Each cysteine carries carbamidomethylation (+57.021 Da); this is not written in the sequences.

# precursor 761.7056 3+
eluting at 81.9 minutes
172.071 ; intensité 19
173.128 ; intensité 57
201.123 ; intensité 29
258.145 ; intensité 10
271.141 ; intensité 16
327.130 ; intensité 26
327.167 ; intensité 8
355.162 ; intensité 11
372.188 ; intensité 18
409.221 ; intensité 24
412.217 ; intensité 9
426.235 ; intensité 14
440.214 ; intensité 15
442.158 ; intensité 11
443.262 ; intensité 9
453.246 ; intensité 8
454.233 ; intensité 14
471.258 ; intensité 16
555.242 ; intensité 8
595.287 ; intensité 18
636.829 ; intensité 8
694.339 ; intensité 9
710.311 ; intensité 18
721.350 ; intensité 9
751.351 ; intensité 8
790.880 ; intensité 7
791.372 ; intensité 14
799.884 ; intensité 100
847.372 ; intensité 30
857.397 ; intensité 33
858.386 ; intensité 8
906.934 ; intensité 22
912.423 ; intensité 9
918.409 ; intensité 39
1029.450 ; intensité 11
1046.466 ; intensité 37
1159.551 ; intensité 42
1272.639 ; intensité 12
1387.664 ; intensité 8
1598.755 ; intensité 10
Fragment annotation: 409.221 is y3, 595.287 is y5, 710.311 is y6, 847.372 is y7, 918.409 is y8, 1046.466 is y9, 1159.551 is y10, 1272.639 is y11, 636.829 is y11(2+), 1387.664 is y12, 694.339 is y12(2+), 751.351 is y13(2+), 1598.755 is y14, 799.884 is y14(2+), 857.397 is y15(2+), 906.934 is y16(2+), 201.123 is b2, 258.145 is b3, 372.188 is b4, 471.258 is b5, 1029.450 is y9-17, 790.880 is y14-18(2+), 791.372 is y14-17(2+), 355.162 is b4-17, 453.246 is b5-18, 454.233 is b5-17, 173.128 is a2, 443.262 is a5, 172.071 is int. GN, 271.141 is int. GNV, 327.130 is int. DPN, 440.214 is int. PNDI, 442.158 is int. DPND
Suggested sequence: SLGNVVDPNDILQAHDADSFR
ID confidence: very high
Formula: C97H151N29O35 | Precursor mass error: +1.0 ppm | Bonds covered: 16 of 20 | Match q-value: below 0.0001 | Measured neutral mass: 2282.095 Da

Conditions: The sample was prepared from Toxoplasma gondii ME49. Sample details: strain: ME49; extract: in-gel tryptic digest. The digest was prepared with trypsin. The instrument used was Orbitrap Eclipse.